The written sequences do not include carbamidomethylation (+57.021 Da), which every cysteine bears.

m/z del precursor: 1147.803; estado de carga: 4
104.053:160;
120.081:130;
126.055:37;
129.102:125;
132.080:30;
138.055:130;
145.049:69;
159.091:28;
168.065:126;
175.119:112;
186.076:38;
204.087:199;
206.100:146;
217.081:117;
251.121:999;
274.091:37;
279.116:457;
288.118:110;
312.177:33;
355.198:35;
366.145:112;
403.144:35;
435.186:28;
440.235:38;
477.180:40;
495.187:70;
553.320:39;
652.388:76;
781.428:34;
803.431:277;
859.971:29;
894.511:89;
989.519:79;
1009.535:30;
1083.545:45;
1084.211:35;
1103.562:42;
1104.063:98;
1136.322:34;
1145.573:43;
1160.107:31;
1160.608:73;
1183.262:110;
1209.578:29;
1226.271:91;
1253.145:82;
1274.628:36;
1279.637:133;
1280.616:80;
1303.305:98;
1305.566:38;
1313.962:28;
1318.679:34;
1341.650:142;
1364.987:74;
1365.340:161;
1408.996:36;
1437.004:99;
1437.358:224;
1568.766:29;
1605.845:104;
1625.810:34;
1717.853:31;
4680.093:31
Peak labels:
175.119: y1
312.177: y2
440.235: y3
553.320: y4
652.388: y5
781.428: y6
894.511: y7
1009.535: y8
1605.845: y13
803.431: y13++
859.971: y14++
989.519: y16++
1103.562: y18++
1160.107: y19++
1253.145: y20++
1364.987: y33+++
1437.004: y35+++
279.116: b2
366.145: b3
495.187: b4
1305.566: b21++
477.180: b4-H2O
251.121: a2
217.081: SE internal
288.118: SEA internal
355.198: PEK internal
403.144: SEAD internal
435.186: FSEA internal
104.053: imm. M
120.081: imm. F
159.091: imm. W
1104.063: y18++ isotope
1160.608: y19++ isotope
Candidate: MFSEADACELWIDEKEQWLNNMQIPEKLEDLEVIQHR with an M+1 precursor 90%
Chemical formula: C201H308N52O65S3
Theoretical neutral mass: 4586.1556 Da
Backbone bonds with an ion: 17 of 36
From protein: Spectrin beta chain, non-erythrocytic 1 (SPTBN1, Q01082)
Species: Homo sapiens
Observed mass: 4587.183 Da (M+1 peak)
Stretches of unproven order: M1-F2, A5-Q17, M22-Q23, P25-E29

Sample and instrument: In terms of species, the sample is from Homo sapiens. Protein digestion was performed with trypsin. The spectra were recorded with HCD fragmentation.